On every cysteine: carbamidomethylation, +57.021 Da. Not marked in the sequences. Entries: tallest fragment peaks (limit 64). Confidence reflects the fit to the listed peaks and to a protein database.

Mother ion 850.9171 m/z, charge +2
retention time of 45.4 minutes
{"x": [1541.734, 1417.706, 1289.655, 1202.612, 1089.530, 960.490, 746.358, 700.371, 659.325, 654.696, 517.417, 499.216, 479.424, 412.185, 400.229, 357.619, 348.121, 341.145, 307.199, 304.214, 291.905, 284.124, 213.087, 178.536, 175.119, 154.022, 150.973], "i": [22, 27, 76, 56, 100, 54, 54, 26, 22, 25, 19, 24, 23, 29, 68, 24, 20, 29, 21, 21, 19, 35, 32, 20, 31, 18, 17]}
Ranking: {"PDAGASLETLSCVPGAR": "75%", "PDAGASLETISCVPGAR": "20%"}
Leucine and isoleucine cannot be told apart here.
Measured neutral mass: 1699.820 Da
Peak identities under the best match:
| m/z | ion |
|---|---|
| 1089.530 | y10 |
| 1289.655 | y12 |
| 400.229 | y4 |
| 1202.612 | y11 |
| 960.490 | y9 |
| 746.358 | y7 |
| 284.124 | b3 |
| 213.087 | b2 |
| 175.119 | y1 |
| 341.145 | b4 |
| 412.185 | b5 |
| 1417.706 | y14 |
| 499.216 | b6 |
| 659.325 | y6 |

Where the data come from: Eight temperate bacteriophages isolated from clinical enterohemorrhagic E. coli isolates were characterized by genome sequencing, electron microscopy and receptor identification. Proteomics of CsCl-purified phage particles confirmed which predicted phage proteins are present in the virions. Each run is one purified phage. Experimental condition: organism: Escherichia phage; strain: phi296; material: CsCl-purified phage particles; shiga toxin gene: absent. Digest: trypsin. MS/MS on Orbitrap Fusion Lumos, fragmentation by HCD.